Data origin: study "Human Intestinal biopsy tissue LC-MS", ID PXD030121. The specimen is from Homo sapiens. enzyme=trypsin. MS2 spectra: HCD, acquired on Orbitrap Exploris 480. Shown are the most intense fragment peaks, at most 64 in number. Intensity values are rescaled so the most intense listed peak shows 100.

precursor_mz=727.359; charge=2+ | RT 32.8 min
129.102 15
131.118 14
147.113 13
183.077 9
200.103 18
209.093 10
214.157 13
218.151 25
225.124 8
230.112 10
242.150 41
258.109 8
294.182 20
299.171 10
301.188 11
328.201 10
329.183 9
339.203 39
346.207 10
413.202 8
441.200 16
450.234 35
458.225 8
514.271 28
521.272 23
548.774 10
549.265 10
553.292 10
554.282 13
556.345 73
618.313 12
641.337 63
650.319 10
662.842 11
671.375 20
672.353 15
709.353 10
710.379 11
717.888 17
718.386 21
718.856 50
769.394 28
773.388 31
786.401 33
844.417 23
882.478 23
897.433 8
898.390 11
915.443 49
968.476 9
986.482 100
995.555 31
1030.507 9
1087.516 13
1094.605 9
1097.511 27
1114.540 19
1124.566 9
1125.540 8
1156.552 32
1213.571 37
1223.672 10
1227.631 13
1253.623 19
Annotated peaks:
y1	147.113
y2	218.151
y3	346.207
y5	556.345
y6	671.375
y7	786.401
y8	915.443
y8²⁺	458.225
y9	986.482
y10	1114.540
y11	1227.631
y12²⁺	662.842
y1-H2O	129.102
y3-H2O	328.201
y3-NH3	329.183
y8-H2O	897.433
y9-H2O	968.476
y10-NH3	1097.511
y10-H2O²⁺	548.774
y10-NH3²⁺	549.265
b2-H2O	209.093
b4-H2O	450.234
b5-H2O	521.272
b6-H2O	650.319
precursor-NH3²⁺	718.856
int. QA	200.103
int. LQ-CO	214.157
int. LQ	242.150
int. PLQ	339.203
int. DDPL	441.200
Peptide call: EPLQAEDDPLQAK
Probability correct: 99%
Other candidates: -
Mods: none
Theoretical neutral mass: 1452.7096 Da
Share of listed intensity explained: 55%
Backbone bonds with an ion: 11 of 12
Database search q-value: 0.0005
Species: Homo sapiens
Precursor neutral mass: 1452.703 Da
Specificity: one end was not made by the enzyme